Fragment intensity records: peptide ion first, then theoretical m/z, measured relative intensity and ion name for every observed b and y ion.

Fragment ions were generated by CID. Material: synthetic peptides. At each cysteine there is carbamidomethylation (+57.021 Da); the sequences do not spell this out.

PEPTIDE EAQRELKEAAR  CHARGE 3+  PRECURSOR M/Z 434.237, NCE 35
428.238 : 100 b7++
344.211 : 28 y6++
446.236 : 22 y4+
614.289 : 10 b5+
317.193 : 8 y3+
574.331 : 6 y5+
550.812 : 4 y9++
287.669 : 4 y5++
727.373 : 3 b6+
586.331 : 2 y10++
175.119 : 2 y1+
492.759 : 2 b8++
408.732 : 2 y7++
486.783 : 2 y8++
246.156 : 1 y2+
563.796 : 1 b10++
485.247 : 1 b4+
528.278 : 1 b9++
201.087 : 1 b2+
364.190 : 1 b6++
855.468 : 1 b7+
687.415 : 1 y6+
329.146 : 1 b3+
243.127 : 1 b4++
159.100 : 1 y3++
223.622 : 1 y4++
307.648 : 1 b5++
816.457 : 1 y7+

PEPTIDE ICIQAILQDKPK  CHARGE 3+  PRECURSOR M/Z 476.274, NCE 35
577.351 : 100 y10++
657.366 : 73 y11++
699.386 : 14 b6+
615.346 : 14 y5+
586.302 : 13 b5+
728.430 : 12 y6+
274.122 : 12 b2+
520.809 : 9 y9++
364.719 : 9 y6++
487.287 : 6 y4+
372.261 : 5 y3+
456.779 : 4 y8++
244.147 : 3 y4++
244.166 : 3 y2+
421.261 : 2 y7++
387.206 : 2 b3+
515.265 : 2 b4+
912.551 : 2 y8+
308.177 : 1 y5++
812.470 : 1 b7+
841.514 : 1 y7+
640.855 : 1 b11++
1055.555 : 1 b9+
186.634 : 1 y3++
592.329 : 1 b10++
147.113 : 1 y1+
1040.610 : 1 y9+
1183.650 : 1 b10+
940.528 : 1 b8+

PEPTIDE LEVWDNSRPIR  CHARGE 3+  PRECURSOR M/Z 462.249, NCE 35
571.807 : 100 y9++
243.134 : 16 b2+
522.273 : 16 y8++
429.233 : 3 y7++
342.202 : 3 b3+
371.720 : 3 y6++
643.309 : 1 b5+
385.256 : 1 y3+
528.282 : 1 b4+
628.389 : 1 y5+
175.119 : 1 y1+
271.182 : 1 y4++
314.698 : 1 y5++
288.203 : 1 y2+
193.132 : 1 y3++
605.814 : 1 b10++
742.432 : 1 y6+
541.357 : 1 y4+

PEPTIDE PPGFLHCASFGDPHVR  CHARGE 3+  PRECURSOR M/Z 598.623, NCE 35
508.299 : 100 y4+
643.785 : 64 b12++
399.203 : 35 b4+
680.347 : 27 y6+
848.904 : 24 y15++
405.192 : 24 b7++
914.448 : 22 y8+
440.710 : 21 b8++
484.226 : 17 b9++
649.346 : 16 b6+
800.378 : 16 y14++
827.416 : 15 y7+
586.271 : 14 b11++
254.653 : 13 y4++
573.261 : 10 y10++
810.375 : 10 b15++
760.841 : 10 b14++
623.326 : 6 y5+
512.287 : 6 b5+
557.761 : 6 b10++
985.485 : 6 y9+
411.246 : 6 y3+
880.413 : 5 b8+
274.187 : 5 y2+
967.445 : 5 b9+
1286.562 : 4 b12+
809.376 : 4 b7+
325.176 : 4 b6++
414.212 : 3 y7++
493.246 : 3 y9++
641.791 : 3 y11++
457.728 : 2 y8++
698.333 : 1 y12++
312.167 : 1 y5++
771.867 : 1 y13++
1145.516 : 1 y10+
175.119 : 1 y1+
692.311 : 1 b13++
252.134 : 1 b3+
1171.535 : 1 b11+
206.127 : 1 y3++
1114.514 : 1 b10+
195.113 : 1 b2+
1282.575 : 1 y11+